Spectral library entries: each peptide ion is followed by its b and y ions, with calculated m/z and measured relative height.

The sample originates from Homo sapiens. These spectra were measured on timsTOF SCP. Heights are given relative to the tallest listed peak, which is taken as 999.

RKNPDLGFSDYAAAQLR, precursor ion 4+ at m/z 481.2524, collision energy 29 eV
565.7831|999 [b10^2] 464.7536|700 [b8^2] 487.2987|616 [y4] 391.2194|597 [b7^2] 724.4100|415 [b6] 611.3260|370 [b5] 558.3358|324 [y5] 792.4363|227 [y7] 629.3729|214 [y6] 781.4315|143 [b7]

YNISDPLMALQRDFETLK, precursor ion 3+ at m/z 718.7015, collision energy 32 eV
838.9374|999 [y14^2] 781.4240|991 [y13^2] 478.2296|890 [b4] 637.3555|710 [y5] 278.1135|648 [b2] 938.9955|624 [y16^2] 391.1976|562 [b3] 882.4535|500 [y15^2]

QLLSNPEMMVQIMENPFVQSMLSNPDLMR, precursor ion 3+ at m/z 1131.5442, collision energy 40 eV
631.3232|999 [y5] 945.4822|887 [y8] 534.2704|869 [y4] 373.1867|769 [y6^2] 939.4479|627 [y16^2] 745.3661|509 [y6] 556.3090|391 [b5] 832.3982|199 [y7]